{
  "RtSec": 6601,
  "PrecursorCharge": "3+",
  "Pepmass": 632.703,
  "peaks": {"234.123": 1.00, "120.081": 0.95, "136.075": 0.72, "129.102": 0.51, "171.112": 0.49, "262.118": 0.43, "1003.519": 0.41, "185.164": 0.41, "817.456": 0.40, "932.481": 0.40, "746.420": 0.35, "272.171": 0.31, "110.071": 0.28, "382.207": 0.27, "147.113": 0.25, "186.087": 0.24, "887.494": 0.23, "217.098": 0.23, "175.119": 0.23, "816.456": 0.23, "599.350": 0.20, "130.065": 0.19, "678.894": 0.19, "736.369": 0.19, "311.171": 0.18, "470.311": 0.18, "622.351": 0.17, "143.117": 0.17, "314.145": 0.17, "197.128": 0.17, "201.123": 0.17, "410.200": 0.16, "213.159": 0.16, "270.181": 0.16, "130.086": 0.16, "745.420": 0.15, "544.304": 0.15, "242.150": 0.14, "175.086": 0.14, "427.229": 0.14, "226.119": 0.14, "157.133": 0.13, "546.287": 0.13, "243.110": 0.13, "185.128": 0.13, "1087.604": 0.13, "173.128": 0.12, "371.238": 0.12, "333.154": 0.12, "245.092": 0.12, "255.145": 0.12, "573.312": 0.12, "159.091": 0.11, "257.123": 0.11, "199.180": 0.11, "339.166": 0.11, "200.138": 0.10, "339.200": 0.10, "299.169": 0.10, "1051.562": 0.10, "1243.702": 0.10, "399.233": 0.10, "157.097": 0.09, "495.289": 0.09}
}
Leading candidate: LGANAILGVSLAAAKAGAAEK 99%
Mods: none
Matched intensity: 30%
Bond coverage: 11 of 20
From protein: phosphopyruvate hydratase (DASC09_020680, A0AAV5QIS0)
Observed mass: 1895.087 Da
Order taken from the database: L1-G2, N4-A5, G8-V9, S10-L11, A14-K15, A16-E20
What each peak is:
129.102  y1-18
130.086  y1-17
143.117  a2
147.113  y1
171.112  b2
242.150  b3
243.110  int. GAN
257.123  int. ANA
270.181  int. LGV
299.169  int. NAI
314.145  int. GANA
339.166  b4-17
399.233  a5
410.200  b5-17
427.229  b5
544.304  y12^2
546.287  y6
622.351  y14^2
678.894  y15^2
745.420  y8
816.456  y9
887.494  y10
1087.604  y12
1243.702  y14

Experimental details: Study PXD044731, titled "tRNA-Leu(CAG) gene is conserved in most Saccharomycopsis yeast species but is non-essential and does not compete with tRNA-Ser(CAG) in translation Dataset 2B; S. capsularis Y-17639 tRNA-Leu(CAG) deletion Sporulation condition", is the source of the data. The sample derives from Saccharomycopsis capsularis. Sample conditions: strain: NRRL Y-17639; genotype: tRNA-Leu(CAG) deletion; material: cells; treatment: sporulation condition; medium: YM agar; time: 24 days at 25 °C. The proteins had been digested by trypsin. Spectra from Q Exactive, fragmentation method HCD.